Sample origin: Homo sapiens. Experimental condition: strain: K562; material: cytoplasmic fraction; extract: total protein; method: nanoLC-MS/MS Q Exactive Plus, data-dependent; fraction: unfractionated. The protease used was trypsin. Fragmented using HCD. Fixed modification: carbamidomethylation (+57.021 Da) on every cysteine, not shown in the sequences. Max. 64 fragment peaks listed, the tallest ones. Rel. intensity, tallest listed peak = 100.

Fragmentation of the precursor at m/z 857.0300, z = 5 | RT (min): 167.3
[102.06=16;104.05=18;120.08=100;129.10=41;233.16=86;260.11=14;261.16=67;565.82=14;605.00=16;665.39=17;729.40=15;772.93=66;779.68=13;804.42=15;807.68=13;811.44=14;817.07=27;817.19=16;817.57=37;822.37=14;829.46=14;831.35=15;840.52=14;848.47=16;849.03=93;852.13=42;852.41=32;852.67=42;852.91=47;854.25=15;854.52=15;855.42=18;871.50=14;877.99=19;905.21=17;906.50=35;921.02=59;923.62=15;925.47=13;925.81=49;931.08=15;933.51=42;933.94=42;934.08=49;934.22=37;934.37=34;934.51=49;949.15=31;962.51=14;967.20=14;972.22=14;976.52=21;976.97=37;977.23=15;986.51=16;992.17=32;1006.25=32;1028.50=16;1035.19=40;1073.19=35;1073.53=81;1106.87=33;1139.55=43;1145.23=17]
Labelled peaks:
- 120.08: Imm-F
- 233.16: a2
- 1073.53: y28 3+ iso1
- 261.16: b2
- 772.93: y13 2+
- 925.81: y24 3+ iso1
- 1073.19: y28 3+
- 906.50: y16 2+
- 1106.87: y29 3+
- 949.15: y25 3+
- 877.99: y15 2+
- 102.06: Imm-E
- 848.47: b8
- 729.40: y12 2+
- 829.46: y14 2+
- 962.51: b9
- 565.82: y9 2+
- 925.47: y24 3+
First choice: LFVGGLNFNTDEQALEDHFSSFGPISEVVVVKDRETQR with an M+1 precursor - uncertain; LFVGGLNFNTDEQ(deam)ALEDHFSSFGPISEVVVVKDRETQR - outside chance; LFVGGLNFN(deam)TDEQALEDHFSSFGPISEVVVVKDRETQR - outside chance
From protein: RNA-binding protein 3 (RBM3, P98179)
Location: 8-45